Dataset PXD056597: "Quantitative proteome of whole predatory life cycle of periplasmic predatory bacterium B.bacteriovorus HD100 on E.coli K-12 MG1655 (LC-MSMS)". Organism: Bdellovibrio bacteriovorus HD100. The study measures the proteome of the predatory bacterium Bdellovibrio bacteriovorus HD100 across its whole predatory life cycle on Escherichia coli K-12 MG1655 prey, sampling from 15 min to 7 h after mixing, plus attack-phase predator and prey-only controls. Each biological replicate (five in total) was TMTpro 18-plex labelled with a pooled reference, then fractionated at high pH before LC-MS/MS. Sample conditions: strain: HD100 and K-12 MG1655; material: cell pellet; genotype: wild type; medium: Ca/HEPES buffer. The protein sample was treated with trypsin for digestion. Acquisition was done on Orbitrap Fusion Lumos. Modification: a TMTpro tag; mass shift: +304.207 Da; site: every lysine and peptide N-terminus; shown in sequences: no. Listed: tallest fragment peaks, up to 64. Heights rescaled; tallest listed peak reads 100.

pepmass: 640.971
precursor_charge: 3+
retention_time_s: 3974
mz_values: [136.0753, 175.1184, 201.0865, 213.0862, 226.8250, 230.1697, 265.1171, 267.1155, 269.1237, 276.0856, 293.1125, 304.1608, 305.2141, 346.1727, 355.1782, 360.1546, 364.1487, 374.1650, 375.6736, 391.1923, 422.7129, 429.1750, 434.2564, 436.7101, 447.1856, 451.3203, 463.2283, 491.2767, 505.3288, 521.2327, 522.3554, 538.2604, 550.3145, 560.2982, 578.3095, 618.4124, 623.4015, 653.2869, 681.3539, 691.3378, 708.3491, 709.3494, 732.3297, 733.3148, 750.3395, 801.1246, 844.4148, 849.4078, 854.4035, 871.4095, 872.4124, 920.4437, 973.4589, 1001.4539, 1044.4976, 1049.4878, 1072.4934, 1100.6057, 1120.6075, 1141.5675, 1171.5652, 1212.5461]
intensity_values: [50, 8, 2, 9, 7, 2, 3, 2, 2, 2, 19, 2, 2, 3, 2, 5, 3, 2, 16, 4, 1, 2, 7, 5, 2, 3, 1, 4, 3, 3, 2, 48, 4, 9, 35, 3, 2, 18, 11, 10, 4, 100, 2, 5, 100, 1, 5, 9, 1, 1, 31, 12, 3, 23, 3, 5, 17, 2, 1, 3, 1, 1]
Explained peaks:
709.3494,b(4)
750.3395,y(6)
136.0753,immonium Y
538.2604,y(4)
578.3095,b(3)
872.4124,b(5)
1001.4539,b(6)
293.1125,int(YE)
653.2869,y(5)
1072.4934,b(7)
375.6736,y(6)++
920.4437,y(8)
681.3539,a(4)
691.3378,b(4)-H2O
849.4078,y(7)
560.2982,b(3)-H2O
213.0862,int(PD)
175.1184,y(1)
434.2564,b(1)
1049.4878,y(9)
844.4148,a(5)
360.1546,int(PDF)
733.3148,y(6)-NH3
391.1923,y(3)
550.3145,a(3)
491.2767,b(2)
364.1487,int(YEA)
521.2327,y(4)-NH3
973.4589,a(6)
1044.4976,a(7)
265.1171,int(YE-CO)
374.1650,y(3)-NH3
304.1608,y(2)
305.2141,cleaved tag
732.3297,y(6)-H2O
447.1856,int(PDFS)
201.0865,int(EA)
1212.5461,y(10)
854.4035,b(5)-H2O
1171.5652,b(8)
Sequence: EGSMYEAVPDFSER (confidence 0.99)
PTMs: only the fixed ones
Molecular formula: C77[13C]7H126N18[15N]2O29S
Theoretical neutral mass: 1919.8896 Da
Explained intensity: 92%
Bond coverage: 13 of 13
Measured neutral mass: 1919.891 Da